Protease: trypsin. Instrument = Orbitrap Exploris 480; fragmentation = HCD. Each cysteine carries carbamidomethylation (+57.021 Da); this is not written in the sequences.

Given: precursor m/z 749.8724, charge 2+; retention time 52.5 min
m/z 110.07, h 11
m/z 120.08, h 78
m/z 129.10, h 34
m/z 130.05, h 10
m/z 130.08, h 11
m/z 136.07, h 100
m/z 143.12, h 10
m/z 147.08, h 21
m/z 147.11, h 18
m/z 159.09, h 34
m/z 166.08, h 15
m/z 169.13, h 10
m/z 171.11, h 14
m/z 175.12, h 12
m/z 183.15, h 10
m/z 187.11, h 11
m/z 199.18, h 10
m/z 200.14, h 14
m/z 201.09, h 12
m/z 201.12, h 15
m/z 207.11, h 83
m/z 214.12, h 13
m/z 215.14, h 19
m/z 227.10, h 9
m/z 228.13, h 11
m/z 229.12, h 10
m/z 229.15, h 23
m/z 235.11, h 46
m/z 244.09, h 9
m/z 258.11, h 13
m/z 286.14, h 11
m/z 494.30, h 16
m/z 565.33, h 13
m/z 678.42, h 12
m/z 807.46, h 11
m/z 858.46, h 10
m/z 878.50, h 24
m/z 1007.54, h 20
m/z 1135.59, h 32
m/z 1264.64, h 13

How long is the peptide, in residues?
Its length is 14 residues.

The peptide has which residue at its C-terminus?
Lysine, written K.

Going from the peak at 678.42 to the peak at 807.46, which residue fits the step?
Here the gap is 129.04, a match for glutamate (E) with its residue mass of 129.04.

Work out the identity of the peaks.
120.08 imm(F)
129.10 y1-H2O
130.08 y1-NH3
136.07 imm(Y)
147.11 y1
201.09 int AE
207.11 a2
235.11 b2
258.11 int EGA
494.30 y4
565.33 y5
678.42 y6
807.46 y7
878.50 y8
1007.54 y9
1135.59 y11
1264.64 y12

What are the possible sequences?
AYEGAEAEIASFLK
Reliability: 0.99
Alternatives: none